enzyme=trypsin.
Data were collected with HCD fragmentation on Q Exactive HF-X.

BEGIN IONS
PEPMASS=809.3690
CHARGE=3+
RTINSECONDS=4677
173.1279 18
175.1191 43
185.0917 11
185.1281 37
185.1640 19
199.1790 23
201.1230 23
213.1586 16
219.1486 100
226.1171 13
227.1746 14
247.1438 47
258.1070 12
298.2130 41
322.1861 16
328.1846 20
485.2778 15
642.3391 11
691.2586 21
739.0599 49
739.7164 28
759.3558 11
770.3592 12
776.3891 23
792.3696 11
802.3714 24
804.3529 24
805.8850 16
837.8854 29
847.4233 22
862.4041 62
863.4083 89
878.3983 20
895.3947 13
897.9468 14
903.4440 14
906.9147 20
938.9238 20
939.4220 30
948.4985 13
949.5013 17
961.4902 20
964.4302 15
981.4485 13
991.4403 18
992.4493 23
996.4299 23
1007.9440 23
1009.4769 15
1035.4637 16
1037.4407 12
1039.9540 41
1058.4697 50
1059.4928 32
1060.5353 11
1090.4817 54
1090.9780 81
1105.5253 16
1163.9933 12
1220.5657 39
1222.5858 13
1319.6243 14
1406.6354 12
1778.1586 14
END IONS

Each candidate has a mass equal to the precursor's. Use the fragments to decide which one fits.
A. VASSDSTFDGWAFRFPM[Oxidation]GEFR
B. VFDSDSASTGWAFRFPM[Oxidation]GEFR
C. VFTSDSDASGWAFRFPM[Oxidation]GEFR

VFTSDSDASGWAFRFPM[Oxidation]GEFR, candidate C.

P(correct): 0.99
Identified fragments: 219.1486 is a2; 863.4083 is y15-CH4SO 2+; 1090.9780 is y19 2+ isotope; 1090.4817 is y19 2+; 1058.4697 is y19-CH4SO 2+; 247.1438 is b2; 175.1191 is y1; 1039.9540 is y18 2+; 939.4220 is y16 2+ isotope; 837.8854 is b15 2+; 802.3714 is y13 2+; 996.4299 is y17 2+; 938.9238 is y16 2+; 322.1861 is y2; 964.4302 is y17-CH4SO 2+; 226.1171 is y3 2+; 895.3947 is y15 2+; 1163.9933 is y20 2+